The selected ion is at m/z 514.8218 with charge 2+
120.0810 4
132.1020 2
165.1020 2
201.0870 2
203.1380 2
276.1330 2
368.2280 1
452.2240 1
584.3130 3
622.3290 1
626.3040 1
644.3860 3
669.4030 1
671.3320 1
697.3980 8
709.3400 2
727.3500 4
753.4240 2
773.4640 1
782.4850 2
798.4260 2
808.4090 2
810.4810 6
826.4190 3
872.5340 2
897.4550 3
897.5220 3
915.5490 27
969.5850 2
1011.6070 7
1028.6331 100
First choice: RVAGIFPRL
Confidence in the match: probable
PTMs: none
Elemental formula: C48H81N15O10
Monoisotopic mass: 1027.6291 Da
Precursor mass error: -0.0 ppm
Intensity explained: 56%
Bond coverage: 4 of 8
Precursor neutral mass: 1027.629 Da
Order not fixed by the main ion series: A3-F6, P7-R8
What each peak is:
132.1020 y1
773.4640 y7
872.5340 y8
644.3860 b6
368.2280 y3-NH3
1028.6331 precursor
120.0810 immonium F

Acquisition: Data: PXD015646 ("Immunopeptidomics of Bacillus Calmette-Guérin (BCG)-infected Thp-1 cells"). Experimental condition: organism: Homo sapiens infected with Mycobacterium bovis BCG; strain: THP-1; material: macrophage-like cells (PMA-differentiated); treatment: infection with BCG-GFP; extract: HLA class I-bound peptides (W6/32 immunoprecipitation); fraction: pooled odd HPLC fractions. Proteolytic digestion was not part of the sample preparation. The spectra were recorded on Orbitrap Fusion Lumos.